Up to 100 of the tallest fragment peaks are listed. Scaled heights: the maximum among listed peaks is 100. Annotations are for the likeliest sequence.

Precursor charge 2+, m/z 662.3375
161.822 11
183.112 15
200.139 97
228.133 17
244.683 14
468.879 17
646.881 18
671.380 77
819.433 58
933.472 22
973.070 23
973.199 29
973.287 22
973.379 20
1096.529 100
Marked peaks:
* 819.433 = y8
* 933.472 = y9
* 1096.529 = y10
* 228.133 = b2
* 200.139 = a2
Assignment: NIYNGPVSQFGK
P(correct): 90%
Modified residues: none
Precursor mass error: -1.1 ppm
Explained intensity: 54%
Bond coverage: 3 of 11
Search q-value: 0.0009

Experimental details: The biological material was derived from Spironucleus salmonicida. Conditions of this sample: extract: native anti-HA co-immunoprecipitation eluate. The protease here was trypsin. Data acquired on Orbitrap Fusion Lumos.